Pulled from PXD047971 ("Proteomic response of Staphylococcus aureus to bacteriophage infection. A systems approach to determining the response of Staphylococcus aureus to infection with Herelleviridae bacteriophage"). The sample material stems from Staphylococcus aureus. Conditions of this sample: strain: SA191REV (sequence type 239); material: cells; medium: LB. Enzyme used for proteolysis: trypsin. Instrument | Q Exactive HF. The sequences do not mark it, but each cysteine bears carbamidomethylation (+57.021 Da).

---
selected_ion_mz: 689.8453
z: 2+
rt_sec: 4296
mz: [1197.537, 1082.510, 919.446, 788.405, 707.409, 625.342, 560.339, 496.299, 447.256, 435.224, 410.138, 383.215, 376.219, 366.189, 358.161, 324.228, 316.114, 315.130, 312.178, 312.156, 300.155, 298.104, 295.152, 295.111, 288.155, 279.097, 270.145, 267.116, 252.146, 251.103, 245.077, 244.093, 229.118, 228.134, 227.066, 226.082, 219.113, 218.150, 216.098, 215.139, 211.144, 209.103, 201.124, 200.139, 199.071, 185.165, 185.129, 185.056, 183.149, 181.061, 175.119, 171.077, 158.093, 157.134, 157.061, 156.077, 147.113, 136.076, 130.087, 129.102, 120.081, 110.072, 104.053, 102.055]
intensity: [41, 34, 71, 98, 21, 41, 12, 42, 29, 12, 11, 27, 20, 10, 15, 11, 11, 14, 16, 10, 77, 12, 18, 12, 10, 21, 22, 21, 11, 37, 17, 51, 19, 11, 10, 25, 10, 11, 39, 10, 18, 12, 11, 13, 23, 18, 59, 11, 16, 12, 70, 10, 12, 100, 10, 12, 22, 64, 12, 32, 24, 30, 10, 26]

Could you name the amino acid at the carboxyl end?
The residue is lysine (K).

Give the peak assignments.
147.113 [y1], 218.150 [y2], 376.219 [y4], 447.256 [y5], 560.339 [y6], 707.409 [y7], 244.093 [b2], 315.130 [b3], 129.102 [y1-H2O], 130.087 [y1-NH3], 200.139 [y2-H2O], 201.124 [y2-NH3], 226.082 [b2-H2O], 227.066 [b2-NH3], 298.104 [b3-NH3], 216.098 [a2], 102.055 [immonium E], 120.081 [immonium F]

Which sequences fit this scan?
NEADEIFIAGTAK (confidence 99%)